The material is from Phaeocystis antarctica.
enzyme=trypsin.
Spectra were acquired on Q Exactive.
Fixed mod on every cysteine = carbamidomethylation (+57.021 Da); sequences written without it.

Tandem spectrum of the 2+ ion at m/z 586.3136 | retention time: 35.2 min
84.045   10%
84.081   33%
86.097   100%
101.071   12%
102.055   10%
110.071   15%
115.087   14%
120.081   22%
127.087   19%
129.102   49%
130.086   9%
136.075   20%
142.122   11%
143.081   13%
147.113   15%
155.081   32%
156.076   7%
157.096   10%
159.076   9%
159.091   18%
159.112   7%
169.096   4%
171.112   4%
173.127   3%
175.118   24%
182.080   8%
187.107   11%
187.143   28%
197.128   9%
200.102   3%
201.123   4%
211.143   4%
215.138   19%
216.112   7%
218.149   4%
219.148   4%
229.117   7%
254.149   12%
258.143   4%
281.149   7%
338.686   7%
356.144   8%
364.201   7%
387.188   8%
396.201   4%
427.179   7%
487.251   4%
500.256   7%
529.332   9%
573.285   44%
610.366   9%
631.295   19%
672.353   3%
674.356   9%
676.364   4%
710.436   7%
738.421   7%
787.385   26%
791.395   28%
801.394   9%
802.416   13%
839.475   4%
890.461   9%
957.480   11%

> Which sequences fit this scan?
ITGVEVPEEAK 0.99

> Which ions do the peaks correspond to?
| m/z | ion |
|---|---|
| 147.113 | y1 |
| 218.149 | y2 |
| 573.285 | y5 |
| 672.353 | y6 |
| 801.394 | y7 |
| 957.480 | y9 |
| 215.138 | b2 |
| 129.102 | y1-H2O |
| 130.086 | y1-NH3 |
| 201.123 | y2-NH3 |
| 197.128 | b2-H2O |
| 254.149 | b3-H2O |
| 187.143 | a2 |
| 258.143 | TGV internal |
| 356.144 | PEE internal |
| 387.188 | TGVE internal |
| 427.179 | PEEA internal |
| 84.045 | immonium E-H2O |
| 84.081 | immonium K-NH3 |
| 86.097 | immonium L/I |
| 102.055 | immonium E |
Further peaks fit a co-eluting peptide: AAGWGVMTSHR/2 at m/z 586.78, with b2 143.081, y1 175.118, b3 200.102, y4 500.256, y5 631.295, y7 787.385